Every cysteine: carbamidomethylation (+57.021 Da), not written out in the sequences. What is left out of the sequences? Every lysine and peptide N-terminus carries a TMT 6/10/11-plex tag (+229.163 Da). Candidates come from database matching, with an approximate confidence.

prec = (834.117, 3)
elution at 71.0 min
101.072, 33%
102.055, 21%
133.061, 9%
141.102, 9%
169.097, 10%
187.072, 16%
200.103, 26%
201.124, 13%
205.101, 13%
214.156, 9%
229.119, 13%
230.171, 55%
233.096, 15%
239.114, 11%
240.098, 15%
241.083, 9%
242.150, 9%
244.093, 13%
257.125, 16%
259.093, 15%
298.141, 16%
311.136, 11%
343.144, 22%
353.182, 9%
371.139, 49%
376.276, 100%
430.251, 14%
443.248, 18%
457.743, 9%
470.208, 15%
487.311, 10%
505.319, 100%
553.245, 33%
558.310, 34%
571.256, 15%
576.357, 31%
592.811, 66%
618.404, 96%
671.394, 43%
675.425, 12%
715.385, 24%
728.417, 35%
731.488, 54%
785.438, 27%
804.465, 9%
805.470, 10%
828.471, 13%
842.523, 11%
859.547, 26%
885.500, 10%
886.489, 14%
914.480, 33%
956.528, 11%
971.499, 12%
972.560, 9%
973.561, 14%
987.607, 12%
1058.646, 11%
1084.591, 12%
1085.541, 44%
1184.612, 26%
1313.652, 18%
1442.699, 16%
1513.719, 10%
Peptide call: AEQLGGEGNVEEAQQLLEK, probability 99%
Elemental formula: C101[13C]8H180N26[15N]2O38 | Theoretical neutral mass: 2499.3222 Da | Source protein: Zgc:158803 (zgc:158803, A0A669DMT8) | Protein positions: 205-223 | Protein's organism: Oreochromis niloticus | Observed mass: 2499.329 Da | Residues whose order the peaks leave open: A1-E2
Peak identities:
101.072, 33% imm. Q
102.055, 21% imm. E
133.061, 9% n/a
141.102, 9% n/a
169.097, 10% n/a
187.072, 16% int(GE)
200.103, 26% int(AQ)
201.124, 13% int(VE-CO)
205.101, 13% n/a
214.156, 9% int(QL-CO)
229.119, 13% int(VE)
230.171, 55% intact tag
233.096, 15% n/a
239.114, 11% n/a
240.098, 15% n/a
241.083, 9% int(EE-H2O)
242.150, 9% int(QL)
244.093, 13% int(GGE)
257.125, 16% int(QQ)
259.093, 15% int(EE)
298.141, 16% n/a
311.136, 11% n/a
343.144, 22% n/a
353.182, 9% n/a
371.139, 49% n/a
376.276, 100% y1
430.251, 14% b2
443.248, 18% n/a
457.743, 9% n/a
470.208, 15% n/a
487.311, 10% y2-H2O
505.319, 100% y2
553.245, 33% n/a
558.310, 34% b3
571.256, 15% n/a
576.357, 31% n/a
592.811, 66% n/a
618.404, 96% y3
671.394, 43% b4
675.425, 12% n/a
715.385, 24% n/a
728.417, 35% b5
731.488, 54% y4
785.438, 27% b6
804.465, 9% n/a
805.470, 10% n/a
828.471, 13% n/a
842.523, 11% y5-NH3
859.547, 26% y5
885.500, 10% n/a
886.489, 14% a7
914.480, 33% b7
956.528, 11% n/a
971.499, 12% b8
972.560, 9% n/a
973.561, 14% n/a
987.607, 12% y6
1058.646, 11% y7
1084.591, 12% n/a
1085.541, 44% b9
1184.612, 26% b10
1313.652, 18% b11
1442.699, 16% b12
1513.719, 10% n/a

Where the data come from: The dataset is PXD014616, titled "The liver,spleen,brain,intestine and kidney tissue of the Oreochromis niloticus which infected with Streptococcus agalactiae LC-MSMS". Sample source (organism): Oreochromis niloticus niloticus. Tissue lysis in urea/SDS, reduction, alkylation, trypsin digestion, TMT labelling, pooling, high-pH reversed-phase fractionation, then nanoLC C18 with Q Exactive MS/MS (m/z 350-1300). Sample details: fraction: 5. Protein digestion was performed with trypsin. Precursors were fragmented using HCD; instrument: Q Exactive.